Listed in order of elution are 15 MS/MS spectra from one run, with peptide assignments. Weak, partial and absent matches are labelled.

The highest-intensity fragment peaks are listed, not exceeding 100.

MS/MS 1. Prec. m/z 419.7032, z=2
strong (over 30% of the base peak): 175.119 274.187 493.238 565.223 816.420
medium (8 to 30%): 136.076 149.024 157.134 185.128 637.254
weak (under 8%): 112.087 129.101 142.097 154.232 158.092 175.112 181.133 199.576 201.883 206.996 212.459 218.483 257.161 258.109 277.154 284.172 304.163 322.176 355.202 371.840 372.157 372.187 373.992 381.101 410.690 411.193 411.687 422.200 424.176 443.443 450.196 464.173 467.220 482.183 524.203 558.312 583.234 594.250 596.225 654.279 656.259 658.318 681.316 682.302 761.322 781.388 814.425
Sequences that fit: {"ALGGEDVR with a sodium ion in place of a proton (+21.982 Da); the site is not settled": 0.85}
Protein match: Alpha-2-HS-glycoprotein (AHSG, P12763)
Protein positions: 238-245
Precursor neutral mass: 837.392 Da
Peaks accounted for:
m/z 175.119: y1
m/z 274.187: y2
m/z 411.193: y3
m/z 654.279: y6
m/z 185.128: b2
m/z 565.223: b6
m/z 158.092: y1-NH3
m/z 257.161: y2-NH3
m/z 637.254: y6-NH3
m/z 157.134: a2
m/z 381.101: GGED(+21.98) internal
m/z 112.087: R-NH3 immonium

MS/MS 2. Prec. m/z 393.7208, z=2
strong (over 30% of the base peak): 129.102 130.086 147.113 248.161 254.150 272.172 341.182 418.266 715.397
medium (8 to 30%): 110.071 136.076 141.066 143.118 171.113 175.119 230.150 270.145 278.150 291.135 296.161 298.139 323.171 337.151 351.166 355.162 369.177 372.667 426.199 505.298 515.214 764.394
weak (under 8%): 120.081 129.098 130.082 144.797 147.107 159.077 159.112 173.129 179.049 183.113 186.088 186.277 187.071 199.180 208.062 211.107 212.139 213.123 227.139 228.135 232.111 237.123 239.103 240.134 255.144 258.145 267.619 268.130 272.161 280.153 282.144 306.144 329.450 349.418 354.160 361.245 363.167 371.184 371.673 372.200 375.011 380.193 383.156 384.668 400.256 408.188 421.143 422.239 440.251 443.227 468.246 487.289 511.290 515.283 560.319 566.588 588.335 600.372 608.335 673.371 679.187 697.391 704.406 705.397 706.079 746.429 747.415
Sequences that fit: {"AD(-18.01)LSGITK": 0.35, "ADLS(-18.01)GITK": 0.10}
These differ only in where the modification sits.
Precursor neutral mass: 785.427 Da
Peaks accounted for for the leading candidate:
m/z 147.113: y1
m/z 248.161: y2
m/z 361.245: y3
m/z 418.266: y4
m/z 505.298: y5
m/z 715.397: y7
m/z 282.144: b3
m/z 369.177: b4
m/z 426.199: b5
m/z 129.102: y1-H2O
m/z 130.086: y1-NH3
m/z 230.150: y2-H2O
m/z 400.256: y4-H2O
m/z 487.289: y5-H2O
m/z 600.372: y6-H2O
m/z 697.391: y7-H2O
m/z 351.166: b4-H2O
m/z 408.188: b5-H2O
m/z 141.066: a2
m/z 254.150: a3
m/z 341.182: a4
m/z 143.118: GI-CO internal
m/z 171.113: GI internal
m/z 183.113: D(-18.01)L-CO internal
m/z 211.107: D(-18.01)L internal
m/z 240.134: LSG-H2O internal
m/z 258.145: LSG internal
m/z 272.161: GIT internal
m/z 298.139: D(-18.01)LS internal
m/z 355.162: D(-18.01)LSG internal

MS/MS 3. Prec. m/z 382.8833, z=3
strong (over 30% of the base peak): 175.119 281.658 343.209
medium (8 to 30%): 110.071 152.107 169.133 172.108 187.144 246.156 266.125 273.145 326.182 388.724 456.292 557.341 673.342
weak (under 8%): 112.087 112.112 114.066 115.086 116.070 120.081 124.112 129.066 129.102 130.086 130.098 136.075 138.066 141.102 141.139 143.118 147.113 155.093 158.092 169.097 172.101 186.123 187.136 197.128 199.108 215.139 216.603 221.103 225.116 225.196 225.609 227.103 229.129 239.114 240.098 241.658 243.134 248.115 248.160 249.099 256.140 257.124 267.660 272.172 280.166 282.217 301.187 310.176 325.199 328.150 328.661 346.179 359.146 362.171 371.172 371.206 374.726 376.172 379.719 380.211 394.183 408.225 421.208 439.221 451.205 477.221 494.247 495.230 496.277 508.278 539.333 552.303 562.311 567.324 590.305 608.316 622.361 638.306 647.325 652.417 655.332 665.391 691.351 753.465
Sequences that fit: {"HQQT(-18.01)ITIPAR": 0.60, "HQQTIT(-18.01)IPAR": 0.20}
These differ only in where the modification sits.
Protein match: Complement C3 (C3, Q2UVX4)
Protein positions: 881-890
Precursor neutral mass: 1145.628 Da
Peaks accounted for for the leading candidate:
m/z 175.119: y1
m/z 246.156: y2
m/z 343.209: y3
m/z 172.108: y3++
m/z 456.292: y4
m/z 557.341: y5
m/z 753.465: y7
m/z 266.125: b2
m/z 394.183: b3
m/z 477.221: b4
m/z 239.114: b4++
m/z 590.305: b5
m/z 691.351: b6
m/z 346.179: b6++
m/z 158.092: y1-NH3
m/z 229.129: y2-NH3
m/z 325.199: y3-H2O
m/z 326.182: y3-NH3
m/z 539.333: y5-H2O
m/z 652.417: y6-H2O
m/z 248.115: b2-H2O
m/z 249.099: b2-NH3
m/z 376.172: b3-H2O
m/z 673.342: b6-H2O
m/z 562.311: a5
m/z 141.102: PA-CO internal
m/z 169.097: PA internal
m/z 169.133: T(-18.01)I-CO internal
m/z 187.144: IT-CO internal
m/z 197.128: T(-18.01)I internal
m/z 215.139: IT internal
m/z 257.124: QQ internal
m/z 110.071: H immonium
m/z 112.087: R-NH3 immonium

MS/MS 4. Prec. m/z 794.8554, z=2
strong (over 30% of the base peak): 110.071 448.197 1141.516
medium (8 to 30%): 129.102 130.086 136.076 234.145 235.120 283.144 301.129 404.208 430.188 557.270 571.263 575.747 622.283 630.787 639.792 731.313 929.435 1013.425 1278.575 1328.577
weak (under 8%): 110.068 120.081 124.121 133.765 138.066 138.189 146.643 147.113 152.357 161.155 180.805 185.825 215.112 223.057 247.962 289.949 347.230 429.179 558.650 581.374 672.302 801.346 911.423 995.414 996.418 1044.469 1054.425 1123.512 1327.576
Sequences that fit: {"FYHPDKEDGMLSK and a sodium ion in place of a proton (+21.982 Da), position not fixed by the fragments": 0.90}
Protein match: Complement C3 (C3, Q2UVX4)
Protein positions: 1490-1502
Precursor neutral mass: 1587.696 Da
Peaks accounted for:
m/z 147.113: y1
m/z 234.145: y2
m/z 347.230: y3
m/z 672.302: y6
m/z 801.346: y7
m/z 929.435: y8
m/z 1044.469: y9
m/z 1141.516: y10
m/z 571.263: y10++
m/z 1278.575: y11
m/z 639.792: y11++
m/z 448.197: b3
m/z 1054.425: b8
m/z 129.102: y1-H2O
m/z 130.086: y1-NH3
m/z 911.423: y8-H2O
m/z 1123.512: y10-H2O
m/z 630.787: y11-H2O++
m/z 430.188: b3-H2O
m/z 283.144: a2
m/z 235.120: HP internal
m/z 301.129: YH internal
m/z 110.071: H immonium
m/z 120.081: F immonium
m/z 136.076: Y immonium

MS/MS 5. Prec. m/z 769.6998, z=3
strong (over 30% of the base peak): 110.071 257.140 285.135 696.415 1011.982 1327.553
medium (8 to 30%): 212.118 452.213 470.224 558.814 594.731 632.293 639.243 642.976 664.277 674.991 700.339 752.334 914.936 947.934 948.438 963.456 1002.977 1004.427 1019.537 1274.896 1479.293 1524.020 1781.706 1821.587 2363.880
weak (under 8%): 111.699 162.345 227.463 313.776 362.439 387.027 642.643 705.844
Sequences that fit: {"HFPPAAATDTAADAHDPARPGAK + a sodium ion in place of a proton (+21.982 Da) (site open)": 0.40}
Precursor neutral mass: 2306.078 Da
Peaks accounted for:
m/z 696.415: y7
m/z 1019.537: y10
m/z 700.339: y14++
m/z 914.936: y19++
m/z 963.456: y20++
m/z 642.643: y20+++
m/z 1011.982: y21++
m/z 674.991: y21+++
m/z 285.135: b2
m/z 1002.977: y21-H2O++
m/z 257.140: a2
m/z 110.071: H immonium
m/z 642.976: y20+++ isotope

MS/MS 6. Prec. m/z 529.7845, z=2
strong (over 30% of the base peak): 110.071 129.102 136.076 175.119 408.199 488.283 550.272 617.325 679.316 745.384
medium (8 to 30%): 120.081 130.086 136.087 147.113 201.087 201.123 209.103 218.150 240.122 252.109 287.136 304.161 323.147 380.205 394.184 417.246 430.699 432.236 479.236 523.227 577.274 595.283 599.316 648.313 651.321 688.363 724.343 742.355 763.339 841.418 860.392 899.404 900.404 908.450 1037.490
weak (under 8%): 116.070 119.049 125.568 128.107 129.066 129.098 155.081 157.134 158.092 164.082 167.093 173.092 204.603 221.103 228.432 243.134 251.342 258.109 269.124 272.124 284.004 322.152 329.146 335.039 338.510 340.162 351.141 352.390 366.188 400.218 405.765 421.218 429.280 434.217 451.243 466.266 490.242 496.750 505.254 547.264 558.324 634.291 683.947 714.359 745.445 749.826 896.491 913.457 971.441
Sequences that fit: {"(+26.02)-HGTVSSFVAK": 0.65}
Precursor neutral mass: 1057.554 Da
Peaks accounted for:
m/z 147.113: y1
m/z 218.150: y2
m/z 164.082: b1
m/z 221.103: b2
m/z 322.152: b3
m/z 421.218: b4
m/z 595.283: b6
m/z 742.355: b7
m/z 841.418: b8
m/z 129.102: y1-H2O
m/z 130.086: y1-NH3
m/z 201.123: y2-NH3
m/z 490.242: b5-H2O
m/z 577.274: b6-H2O
m/z 724.343: b7-H2O
m/z 136.087: a1
m/z 714.359: a7
m/z 110.071: H immonium
m/z 120.081: F immonium

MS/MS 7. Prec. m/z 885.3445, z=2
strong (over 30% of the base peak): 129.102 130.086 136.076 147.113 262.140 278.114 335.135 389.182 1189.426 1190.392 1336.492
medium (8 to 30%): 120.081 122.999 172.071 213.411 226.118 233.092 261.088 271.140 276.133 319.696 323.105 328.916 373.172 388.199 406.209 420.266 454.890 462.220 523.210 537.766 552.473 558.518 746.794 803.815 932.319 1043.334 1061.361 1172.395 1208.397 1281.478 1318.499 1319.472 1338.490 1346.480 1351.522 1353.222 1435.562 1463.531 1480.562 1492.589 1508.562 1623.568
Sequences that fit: {"YNGVFQEC(+57.02)C(+57.02)QAEDK + a sodium ion in place of a proton (+21.982 Da) (site open)": 0.90}
Protein match: Albumin (ALB, P02769)
Protein positions: 184-197
Precursor neutral mass: 1768.674 Da
Peaks accounted for:
m/z 147.113: y1
m/z 262.140: y2
m/z 932.319: y7
m/z 1061.361: y8
m/z 1189.426: y9
m/z 1336.492: y10
m/z 1435.562: y11
m/z 1492.589: y12
m/z 746.794: y12++
m/z 803.815: y13++
m/z 278.114: b2
m/z 335.135: b3
m/z 1508.562: b12
m/z 129.102: y1-H2O
m/z 130.086: y1-NH3
m/z 1172.395: y9-NH3
m/z 1319.472: y10-NH3
m/z 261.088: b2-NH3
m/z 1480.562: a12
m/z 172.071: NG internal
m/z 271.140: NGV internal
m/z 276.133: FQ internal
m/z 120.081: F immonium
m/z 136.076: Y immonium

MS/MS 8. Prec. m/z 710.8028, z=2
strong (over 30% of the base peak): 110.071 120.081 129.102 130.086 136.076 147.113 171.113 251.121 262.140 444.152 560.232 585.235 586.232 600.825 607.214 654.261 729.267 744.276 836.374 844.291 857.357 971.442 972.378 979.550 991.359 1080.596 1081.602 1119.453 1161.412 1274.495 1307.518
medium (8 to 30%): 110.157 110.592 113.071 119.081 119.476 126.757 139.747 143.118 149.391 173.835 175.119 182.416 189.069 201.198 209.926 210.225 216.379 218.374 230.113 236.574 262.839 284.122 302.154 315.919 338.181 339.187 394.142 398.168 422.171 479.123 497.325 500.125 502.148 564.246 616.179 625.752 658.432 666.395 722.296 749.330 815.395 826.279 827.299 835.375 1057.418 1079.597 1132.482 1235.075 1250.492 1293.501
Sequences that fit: {"LGMFDLHYC(+57.02)DK and a sodium ion in place of a proton (+21.982 Da), position not fixed by the fragments": 0.90}
Protein match: Alpha-1-antiproteinase (SERPINA1, P34955)
Protein positions: 246-256
Precursor neutral mass: 1419.591 Da
Peaks accounted for:
m/z 147.113: y1
m/z 262.140: y2
m/z 422.171: y3
m/z 585.235: y4
m/z 722.296: y5
m/z 835.375: y6
m/z 972.378: y7
m/z 1119.453: y8
m/z 560.232: y8++
m/z 1250.492: y9
m/z 625.752: y9++
m/z 1307.518: y10
m/z 654.261: y10++
m/z 171.113: b2
m/z 302.154: b3
m/z 586.232: b5
m/z 836.374: b7
m/z 1274.495: b10
m/z 129.102: y1-H2O
m/z 130.086: y1-NH3
m/z 143.118: a2
m/z 189.069: GM internal
m/z 398.168: FD(+21.98)L internal
m/z 110.071: H immonium
m/z 120.081: F immonium
m/z 136.076: Y immonium

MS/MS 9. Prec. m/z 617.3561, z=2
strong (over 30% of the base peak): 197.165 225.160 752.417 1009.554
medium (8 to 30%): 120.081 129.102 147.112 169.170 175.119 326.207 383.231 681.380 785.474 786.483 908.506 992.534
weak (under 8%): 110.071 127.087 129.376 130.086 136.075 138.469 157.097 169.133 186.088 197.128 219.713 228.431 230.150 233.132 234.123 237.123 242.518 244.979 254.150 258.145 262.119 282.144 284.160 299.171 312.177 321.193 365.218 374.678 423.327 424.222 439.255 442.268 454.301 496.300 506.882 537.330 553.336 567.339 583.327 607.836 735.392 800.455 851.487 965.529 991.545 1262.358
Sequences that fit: {"(+26.02)-VVTGVANALAHR": 0.75}
Precursor neutral mass: 1232.698 Da
Peaks accounted for:
m/z 175.119: y1
m/z 312.177: y2
m/z 496.300: y4
m/z 567.339: y5
m/z 681.380: y6
m/z 752.417: y7
m/z 908.506: y9
m/z 1009.554: y10
m/z 225.160: b2
m/z 326.207: b3
m/z 383.231: b4
m/z 553.336: b6
m/z 735.392: y7-NH3
m/z 991.545: y10-H2O
m/z 992.534: y10-NH3
m/z 365.218: b4-H2O
m/z 197.165: a2
m/z 129.102: GV-CO internal
m/z 157.097: GV internal
m/z 186.088: AN internal
m/z 258.145: VTG internal
m/z 299.171: NAL internal
m/z 110.071: H immonium

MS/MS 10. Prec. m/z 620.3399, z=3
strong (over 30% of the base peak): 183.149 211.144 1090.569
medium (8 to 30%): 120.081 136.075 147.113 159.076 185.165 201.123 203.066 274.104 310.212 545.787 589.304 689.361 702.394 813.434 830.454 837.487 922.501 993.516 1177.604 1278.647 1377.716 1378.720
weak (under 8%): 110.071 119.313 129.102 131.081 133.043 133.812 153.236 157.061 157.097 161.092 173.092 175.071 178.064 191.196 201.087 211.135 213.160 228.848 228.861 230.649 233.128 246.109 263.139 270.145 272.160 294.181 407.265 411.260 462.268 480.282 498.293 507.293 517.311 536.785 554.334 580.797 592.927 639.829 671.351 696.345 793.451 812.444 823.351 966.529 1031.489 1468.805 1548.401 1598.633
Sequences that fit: {"TGIPIVTSPYQIH(+57.02)FTK": 0.70}
Precursor neutral mass: 1857.998 Da
Peaks accounted for:
m/z 147.113: y1
m/z 589.304: y4
m/z 702.394: y5
m/z 830.454: y6
m/z 993.516: y7
m/z 1090.569: y8
m/z 545.787: y8++
m/z 1177.604: y9
m/z 1278.647: y10
m/z 639.829: y10++
m/z 1377.716: y11
m/z 689.361: y11++
m/z 159.076: b2
m/z 272.160: b3
m/z 129.102: y1-H2O
m/z 812.444: y6-H2O
m/z 536.785: y8-H2O++
m/z 131.081: a2
m/z 310.212: PIV internal
m/z 411.260: PIVT internal
m/z 498.293: PIVTS internal
m/z 696.345: PYQIH(+57.02) internal
m/z 110.071: H immonium
m/z 120.081: F immonium
m/z 136.075: Y immonium
m/z 1378.720: y11 isotope

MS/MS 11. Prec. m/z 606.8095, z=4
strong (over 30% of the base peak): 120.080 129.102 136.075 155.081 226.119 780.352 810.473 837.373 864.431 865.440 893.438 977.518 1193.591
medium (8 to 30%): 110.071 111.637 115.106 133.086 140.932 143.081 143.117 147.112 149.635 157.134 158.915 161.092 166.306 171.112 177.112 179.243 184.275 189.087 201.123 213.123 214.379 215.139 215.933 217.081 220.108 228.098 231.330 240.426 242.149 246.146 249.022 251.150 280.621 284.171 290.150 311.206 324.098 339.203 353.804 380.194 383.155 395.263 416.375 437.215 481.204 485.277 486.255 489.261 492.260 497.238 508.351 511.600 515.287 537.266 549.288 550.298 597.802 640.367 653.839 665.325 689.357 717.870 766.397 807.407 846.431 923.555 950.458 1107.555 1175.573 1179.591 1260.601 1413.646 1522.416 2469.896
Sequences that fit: {"AVEHLDDLPGALSELSDLH(+57.02)AHK": 0.60, "AVEHLDDLPGALSELSD(+57.02)LHAHK": 0.05}
These differ only in where the modification sits.
Precursor neutral mass: 2423.209 Da
Peaks accounted for for the leading candidate:
m/z 147.112: y1
m/z 284.171: y2
m/z 549.288: y4
m/z 864.431: y7
m/z 977.518: y8
m/z 489.261: y8++
m/z 1193.591: y10
m/z 653.839: y11++
m/z 689.357: y12++
m/z 717.870: y13++
m/z 766.397: y14++
m/z 171.112: b2
m/z 437.215: b4
m/z 550.298: b5
m/z 665.325: b6
m/z 780.352: b7
m/z 893.438: b8
m/z 129.102: y1-H2O
m/z 380.194: y6-H2O++
m/z 1175.573: y10-H2O
m/z 143.117: a2
m/z 865.440: a8
m/z 226.119: PGA internal
m/z 242.149: GAL internal
m/z 339.203: LPGA internal
m/z 481.204: HLDD internal
m/z 110.071: H immonium

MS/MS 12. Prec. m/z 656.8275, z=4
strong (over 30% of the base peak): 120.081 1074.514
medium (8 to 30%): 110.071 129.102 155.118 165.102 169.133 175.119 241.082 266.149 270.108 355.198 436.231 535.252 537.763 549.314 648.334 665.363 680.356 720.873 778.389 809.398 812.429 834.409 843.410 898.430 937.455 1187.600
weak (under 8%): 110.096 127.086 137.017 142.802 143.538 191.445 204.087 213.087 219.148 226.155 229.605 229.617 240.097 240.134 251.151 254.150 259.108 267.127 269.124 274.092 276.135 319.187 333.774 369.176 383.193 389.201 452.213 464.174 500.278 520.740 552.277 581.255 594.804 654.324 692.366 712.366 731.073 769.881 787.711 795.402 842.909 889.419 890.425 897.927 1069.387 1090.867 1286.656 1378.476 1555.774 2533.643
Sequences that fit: {"(+26.02)-QKPDGIFQEDGPVIHQEMIGGFR": 0.65}
Precursor neutral mass: 2623.281 Da
Peaks accounted for:
m/z 175.119: y1
m/z 436.231: y4
m/z 549.314: y5
m/z 680.356: y6
m/z 809.398: y7
m/z 937.455: y8
m/z 1074.514: y9
m/z 537.763: y9++
m/z 1187.600: y10
m/z 1286.656: y11
m/z 692.366: y12++
m/z 720.873: y13++
m/z 1555.774: y14
m/z 778.389: y14++
m/z 842.909: y15++
m/z 552.277: b5
m/z 665.363: b6
m/z 812.429: b7
m/z 712.366: y13-NH3++
m/z 769.881: y14-NH3++
m/z 897.927: y16-H2O++
m/z 898.430: y16-NH3++
m/z 266.149: b2-NH3
m/z 535.252: b5-NH3
m/z 648.334: b6-NH3
m/z 795.402: b7-NH3
m/z 127.086: a1
m/z 213.087: PD internal
m/z 226.155: KP internal
m/z 251.151: IH internal
m/z 254.150: GPV internal
m/z 270.108: PDG internal
m/z 276.135: FQ internal
m/z 369.176: DGPV internal
m/z 383.193: PDGI internal
m/z 110.071: H immonium
m/z 120.081: F immonium

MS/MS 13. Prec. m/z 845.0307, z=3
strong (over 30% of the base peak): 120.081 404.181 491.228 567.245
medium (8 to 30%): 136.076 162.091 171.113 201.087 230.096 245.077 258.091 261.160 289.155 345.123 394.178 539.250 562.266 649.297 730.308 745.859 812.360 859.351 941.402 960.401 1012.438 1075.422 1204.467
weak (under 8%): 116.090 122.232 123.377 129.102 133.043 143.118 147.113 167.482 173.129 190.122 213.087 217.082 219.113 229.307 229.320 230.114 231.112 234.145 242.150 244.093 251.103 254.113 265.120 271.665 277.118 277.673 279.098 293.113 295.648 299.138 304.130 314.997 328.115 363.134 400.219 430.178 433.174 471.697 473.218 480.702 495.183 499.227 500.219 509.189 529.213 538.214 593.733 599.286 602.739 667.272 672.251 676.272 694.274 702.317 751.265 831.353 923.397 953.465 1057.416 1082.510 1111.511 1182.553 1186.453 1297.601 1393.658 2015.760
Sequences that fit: {"(+26.02)-VYDYYETDEFAVAEYSAPC(+57.02)SK": 0.90}
Error: +0.9 ppm
Protein match: Alpha-2-macroglobulin (A2M, Q7SIH1)
Protein positions: 1485-1505
Precursor neutral mass: 2532.070 Da
Peaks accounted for:
m/z 147.113: y1
m/z 234.145: y2
m/z 394.178: y3
m/z 491.228: y4
m/z 562.266: y5
m/z 649.297: y6
m/z 812.360: y7
m/z 941.402: y8
m/z 1012.438: y9
m/z 1111.511: y10
m/z 1182.553: y11
m/z 289.155: b2
m/z 404.181: b3
m/z 567.245: b4
m/z 730.308: b5
m/z 859.351: b6
m/z 960.401: b7
m/z 1075.422: b8
m/z 1204.467: b9
m/z 129.102: y1-H2O
m/z 473.218: y4-H2O
m/z 923.397: y8-H2O
m/z 1057.416: b8-H2O
m/z 1186.453: b9-H2O
m/z 261.160: a2
m/z 539.250: a4
m/z 702.317: a5
m/z 831.353: a6
m/z 143.118: AV-CO internal
m/z 171.113: AV internal
m/z 201.087: AE internal
m/z 217.082: TD internal
m/z 219.113: FA internal
m/z 230.096: PC(+57.02)-CO internal
m/z 242.150: AVA internal
m/z 245.077: DE internal
m/z 251.103: YS internal
m/z 258.091: PC(+57.02) internal
m/z 265.120: YE-CO internal
m/z 277.118: EF internal
m/z 279.098: YD internal
m/z 293.113: YE internal
m/z 345.123: PC(+57.02)S internal
m/z 509.189: YETD internal
m/z 120.081: F immonium
m/z 133.043: C(cam) immonium
m/z 136.076: Y immonium

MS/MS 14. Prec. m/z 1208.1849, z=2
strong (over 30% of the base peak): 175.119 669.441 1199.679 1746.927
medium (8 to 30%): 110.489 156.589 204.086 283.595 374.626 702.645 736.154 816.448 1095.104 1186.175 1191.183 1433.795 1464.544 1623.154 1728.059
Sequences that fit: {"LLPVGQTVFITIETPDGIPVKR plus a sodium ion in place of a proton (+21.982 Da), site not determined": 0.35}
Precursor neutral mass: 2414.355 Da
Peaks accounted for:
m/z 175.119: y1
m/z 669.441: y6
m/z 1095.104: y20++
m/z 1433.795: b13
m/z 1746.927: b16
m/z 1199.679: p-NH3++

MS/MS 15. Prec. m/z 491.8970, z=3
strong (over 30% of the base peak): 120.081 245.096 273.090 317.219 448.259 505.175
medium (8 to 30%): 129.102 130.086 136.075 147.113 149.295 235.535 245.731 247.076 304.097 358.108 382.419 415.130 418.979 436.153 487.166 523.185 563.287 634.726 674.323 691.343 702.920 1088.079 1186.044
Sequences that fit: {"(+26.02)-DMYSFLQDMGLK": 0.90}
Error: +0.8 ppm
Protein match: Alpha-2-macroglobulin (A2M, Q7SIH1)
Protein positions: 667-678
Precursor neutral mass: 1472.669 Da
Peaks accounted for:
m/z 147.113: y1
m/z 317.219: y3
m/z 448.259: y4
m/z 563.287: y5
m/z 691.343: y6
m/z 273.090: b2
m/z 436.153: b3
m/z 523.185: b4
m/z 129.102: y1-H2O
m/z 130.086: y1-NH3
m/z 674.323: y6-NH3
m/z 505.175: b4-H2O
m/z 245.096: a2
m/z 247.076: DM internal
m/z 304.097: DMG internal
m/z 120.081: F immonium
m/z 136.075: Y immonium

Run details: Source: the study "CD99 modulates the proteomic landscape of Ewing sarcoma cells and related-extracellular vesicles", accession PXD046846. The sample material stems from Homo sapiens. Sample details: strain: TC-71; material: extracellular vesicles from cell culture medium; health: Ewing sarcoma; medium: IMDM with 10% vesicle-depleted fetal bovine serum; time: 24 h conditioning; extract: RIPA lysate, tryptic digest. Proteolysis: trypsin. Instrument: Q Exactive.